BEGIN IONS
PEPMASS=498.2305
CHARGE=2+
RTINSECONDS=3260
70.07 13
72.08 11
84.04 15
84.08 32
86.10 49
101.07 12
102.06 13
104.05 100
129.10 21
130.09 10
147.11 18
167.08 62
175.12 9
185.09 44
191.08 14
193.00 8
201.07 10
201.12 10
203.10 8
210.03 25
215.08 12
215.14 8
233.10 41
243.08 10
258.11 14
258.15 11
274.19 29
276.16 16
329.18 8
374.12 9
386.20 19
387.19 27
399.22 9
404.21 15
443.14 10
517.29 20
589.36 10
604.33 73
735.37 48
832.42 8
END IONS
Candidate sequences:
* EMMSIQEK [0.99]
PTMs: none | Molecular formula: C40H70N10O15S2 | Mass error: +0.1 ppm | Bond coverage: 6 of 7
Peak identities: 84.04 [Imm-E-H2O] | 84.08 [Imm-K-NH3] | 86.10 [Imm-L/I] | 101.07 [Imm-Q] | 102.06 [a1+] | 104.05 [Imm-M] | 129.10 [y1-H2O+] | 130.09 [y1-NH3+] | 147.11 [y1+] | 201.12 [internal-SI] | 233.10 [a2+] | 243.08 [b2-H2O+] | 258.11 [internal-QE] | 258.15 [y2-H2O+] | 276.16 [y2+] | 329.18 [internal-SIQ] | 374.12 [b3-H2O+] | 386.20 [y3-H2O+] | 387.19 [y3-NH3+] | 404.21 [y3+] | 517.29 [y4+] | 604.33 [y5+] | 735.37 [y6+]

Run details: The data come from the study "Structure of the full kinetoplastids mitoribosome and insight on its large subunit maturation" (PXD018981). Species in the dataset: Leishmania tarentolae and Trypanosoma cruzi cruzi. Cleavage enzyme: trypsin. Data acquired on Q Exactive.